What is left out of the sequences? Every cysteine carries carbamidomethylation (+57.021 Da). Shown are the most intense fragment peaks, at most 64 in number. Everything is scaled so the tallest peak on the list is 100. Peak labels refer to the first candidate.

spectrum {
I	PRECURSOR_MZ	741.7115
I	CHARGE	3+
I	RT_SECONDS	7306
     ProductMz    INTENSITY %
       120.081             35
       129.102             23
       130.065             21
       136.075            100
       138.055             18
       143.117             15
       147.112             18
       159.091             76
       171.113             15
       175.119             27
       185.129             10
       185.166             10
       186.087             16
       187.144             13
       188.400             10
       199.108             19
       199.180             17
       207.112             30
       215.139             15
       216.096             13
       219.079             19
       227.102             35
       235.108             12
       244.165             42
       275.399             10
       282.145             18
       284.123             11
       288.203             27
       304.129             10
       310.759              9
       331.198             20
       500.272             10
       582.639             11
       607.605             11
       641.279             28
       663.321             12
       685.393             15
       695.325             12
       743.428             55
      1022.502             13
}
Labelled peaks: 120.081 -> Imm-F, 129.102 -> y1-H2O, 147.112 -> y1, 159.091 -> Imm-W, 244.165 -> y2, 331.198 -> y3, 500.272 -> PTTLS internal, 641.279 -> b5, 743.428 -> y7
Best match: FNQHNVPELSQWPTTLSPK, 90%
Modified residues: none | Molecular formula: C101H151N27O30 | Protein match: Penicillin-binding protein (ampH, B4F2N4)

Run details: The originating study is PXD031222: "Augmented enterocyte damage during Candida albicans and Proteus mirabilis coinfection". Species in the dataset: Candida albicans and Proteus mirabilis HI4320. Conditions of this sample: strain: HI4320; medium: KBM cell culture medium; treatment: none (unconditioned medium); time: 5 h. Peptides were produced with trypsin as the protease. The instrument was Q Exactive HF.